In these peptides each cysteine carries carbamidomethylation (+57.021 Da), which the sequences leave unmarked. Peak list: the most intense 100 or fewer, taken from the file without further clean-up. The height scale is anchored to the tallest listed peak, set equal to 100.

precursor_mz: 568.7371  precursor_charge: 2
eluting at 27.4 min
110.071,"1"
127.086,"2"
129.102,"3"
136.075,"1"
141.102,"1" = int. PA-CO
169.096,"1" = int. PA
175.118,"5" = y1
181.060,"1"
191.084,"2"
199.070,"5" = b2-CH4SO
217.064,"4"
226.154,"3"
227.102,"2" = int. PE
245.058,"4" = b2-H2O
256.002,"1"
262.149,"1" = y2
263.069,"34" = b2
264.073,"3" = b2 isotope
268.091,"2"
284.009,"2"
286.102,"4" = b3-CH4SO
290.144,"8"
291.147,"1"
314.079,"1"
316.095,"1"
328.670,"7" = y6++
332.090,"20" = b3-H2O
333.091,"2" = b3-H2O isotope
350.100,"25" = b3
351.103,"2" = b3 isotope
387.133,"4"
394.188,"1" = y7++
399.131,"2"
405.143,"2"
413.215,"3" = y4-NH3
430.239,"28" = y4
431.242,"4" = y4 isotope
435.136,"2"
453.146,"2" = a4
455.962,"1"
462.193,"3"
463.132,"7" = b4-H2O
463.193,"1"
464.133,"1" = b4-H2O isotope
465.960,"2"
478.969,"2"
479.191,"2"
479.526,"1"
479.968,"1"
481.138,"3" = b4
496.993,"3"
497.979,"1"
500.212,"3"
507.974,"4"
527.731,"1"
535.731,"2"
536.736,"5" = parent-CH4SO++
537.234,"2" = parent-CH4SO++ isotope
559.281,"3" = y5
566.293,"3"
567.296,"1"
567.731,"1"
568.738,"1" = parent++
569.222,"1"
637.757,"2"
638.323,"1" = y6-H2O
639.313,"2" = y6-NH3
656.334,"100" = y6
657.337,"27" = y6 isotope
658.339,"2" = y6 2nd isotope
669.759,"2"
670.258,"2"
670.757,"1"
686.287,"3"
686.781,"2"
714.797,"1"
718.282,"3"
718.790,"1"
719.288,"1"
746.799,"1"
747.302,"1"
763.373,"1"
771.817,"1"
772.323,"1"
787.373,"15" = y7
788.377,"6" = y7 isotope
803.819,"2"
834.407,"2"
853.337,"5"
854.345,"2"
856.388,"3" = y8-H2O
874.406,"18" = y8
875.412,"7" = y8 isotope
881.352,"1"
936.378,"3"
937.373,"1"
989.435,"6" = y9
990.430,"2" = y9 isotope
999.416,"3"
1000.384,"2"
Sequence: M(+15.99)DSMPEPASR
Confidence: 99%
Modified residues: oxidation on M1
Elemental formula: C44H73N13O18S2
Protein match: Protein canopy homolog 3 (CNPY3, Q9BT09)

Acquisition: Derived from Homo sapiens. The digesting enzyme was trypsin. For these spectra the fragmentation method was HCD.